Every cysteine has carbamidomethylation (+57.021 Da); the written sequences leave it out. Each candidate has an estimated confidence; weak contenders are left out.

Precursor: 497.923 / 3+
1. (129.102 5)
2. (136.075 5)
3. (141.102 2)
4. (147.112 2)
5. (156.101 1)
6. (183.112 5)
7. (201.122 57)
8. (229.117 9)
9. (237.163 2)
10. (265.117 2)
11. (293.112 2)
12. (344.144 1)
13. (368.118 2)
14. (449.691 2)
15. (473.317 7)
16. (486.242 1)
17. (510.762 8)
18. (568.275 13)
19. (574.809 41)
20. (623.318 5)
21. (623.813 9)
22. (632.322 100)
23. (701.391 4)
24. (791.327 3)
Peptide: DLDGGREFEVRAK
Assignment confidence: 90%
PTMs: none
Elemental formula: C63H102N20O22
Monoisotopic mass: 1490.7478 Da
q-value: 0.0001
Measured neutral mass: 1490.747 Da
Peak annotations:
1. (129.102 5) = y1-H2O
2. (136.075 5) = unknown
3. (141.102 2) = unknown
4. (147.112 2) = y1
5. (156.101 1) = unknown
6. (183.112 5) = unknown
7. (201.122 57) = a2
8. (229.117 9) = b2
9. (237.163 2) = y4++
10. (265.117 2) = unknown
11. (293.112 2) = unknown
12. (344.144 1) = b3
13. (368.118 2) = unknown
14. (449.691 2) = unknown
15. (473.317 7) = y4
16. (486.242 1) = unknown
17. (510.762 8) = unknown
18. (568.275 13) = unknown
19. (574.809 41) = y10++
20. (623.318 5) = y11-H2O++
21. (623.813 9) = y11-NH3++
22. (632.322 100) = y11++
23. (701.391 4) = unknown
24. (791.327 3) = unknown

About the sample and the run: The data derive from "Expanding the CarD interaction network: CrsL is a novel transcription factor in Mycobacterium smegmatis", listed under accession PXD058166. The sample was prepared from Mycolicibacterium smegmatis. The protease here was trypsin. Tandem mass spectra were obtained on Orbitrap Fusion Lumos by means of HCD fragmentation.